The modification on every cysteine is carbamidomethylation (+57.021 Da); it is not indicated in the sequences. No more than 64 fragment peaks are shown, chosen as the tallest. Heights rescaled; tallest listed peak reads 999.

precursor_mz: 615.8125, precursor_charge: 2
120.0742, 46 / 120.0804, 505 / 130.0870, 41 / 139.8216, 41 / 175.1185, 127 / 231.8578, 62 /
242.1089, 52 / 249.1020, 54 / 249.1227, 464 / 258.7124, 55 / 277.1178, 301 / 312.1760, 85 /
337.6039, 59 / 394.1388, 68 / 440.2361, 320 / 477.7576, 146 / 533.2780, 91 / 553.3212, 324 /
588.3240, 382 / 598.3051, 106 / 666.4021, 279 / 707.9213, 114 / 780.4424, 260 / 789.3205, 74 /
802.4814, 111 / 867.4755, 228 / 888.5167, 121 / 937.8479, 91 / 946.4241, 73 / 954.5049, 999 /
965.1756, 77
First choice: FQ[Deamidated]SSNLIQHR (confident)
Share of listed intensity explained: 72%; Protein: Zinc finger protein 22 (ZNF22, P17026); Position in protein: 93-102; Organism: Homo sapiens; Observed mass: 1229.610 Da; Residues whose order the peaks leave open: F1-Q2
Assignments:
175.1185  y1
312.1760  y2
440.2361  y3
553.3212  y4
666.4021  y5
780.4424  y6
867.4755  y7
954.5049  y8
477.7576  y8^2
277.1178  b2
533.2780  y9-18^2
249.1227  a2
120.0804  imm(F)

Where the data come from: This one is from Homo sapiens. Precursor fragmentation: HCD.